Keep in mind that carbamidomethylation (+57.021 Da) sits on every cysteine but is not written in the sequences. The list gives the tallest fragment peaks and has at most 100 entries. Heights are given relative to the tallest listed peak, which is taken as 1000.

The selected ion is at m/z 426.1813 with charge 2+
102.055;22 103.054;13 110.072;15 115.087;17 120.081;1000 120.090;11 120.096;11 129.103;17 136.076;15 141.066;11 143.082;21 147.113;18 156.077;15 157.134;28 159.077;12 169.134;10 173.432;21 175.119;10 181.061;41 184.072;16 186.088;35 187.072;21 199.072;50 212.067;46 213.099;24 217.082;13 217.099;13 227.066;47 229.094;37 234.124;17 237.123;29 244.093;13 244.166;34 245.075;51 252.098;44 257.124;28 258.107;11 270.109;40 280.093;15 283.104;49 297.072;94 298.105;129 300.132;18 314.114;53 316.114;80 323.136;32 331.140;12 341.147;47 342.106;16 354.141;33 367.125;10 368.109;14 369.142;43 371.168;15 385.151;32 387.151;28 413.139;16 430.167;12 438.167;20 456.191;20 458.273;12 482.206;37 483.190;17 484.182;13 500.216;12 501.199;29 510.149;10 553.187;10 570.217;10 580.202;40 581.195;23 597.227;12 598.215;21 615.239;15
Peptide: EDAANNFA
Assignment confidence: 95%
Modified residues: none; Elemental formula: C35H50N10O15; Calculated mass: 850.3457 Da; Mass error: +2.7 ppm; Intensity explained: 60%; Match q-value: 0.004; Specificity: one end was not made by the enzyme; Order not shown by the fragments: E1-D2, F7-A8
What each peak is: 120.081 = imm. F, 298.105 = b(3)-H2O, 316.114 = b(3), 245.075 = b(2), 227.066 = b(2)-H2O, 369.142 = b(4)-H2O, 229.094 = internal NN, 186.088 = internal AN, 237.123 = y(2), 501.199 = b(5), 257.124 = internal AAN, 387.151 = b(4), 102.055 = a(1), 143.082 = internal AA, 598.215 = b(6)-NH3, 187.072 = internal DA, 300.132 = internal ANN, 483.190 = b(5)-H2O, 115.087 = internal AA-CO, 615.239 = b(6), 371.168 = internal AANN, 217.082 = a(2), 159.077 = internal DA-CO, 597.227 = b(6)-H2O, 258.107 = internal DAA

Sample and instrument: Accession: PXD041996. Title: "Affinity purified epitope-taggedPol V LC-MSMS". Derived from Arabidopsis thaliana. Sample details: strain: T87 cell line; material: cultured cells; genotype: stably expressing 3xFLAG-10xHis-NRPE1 and GFP; extract: anti-FLAG affinity purified Pol V complex; medium: JPL3 medium. Digested with trypsin. Measured on Q Exactive (HCD).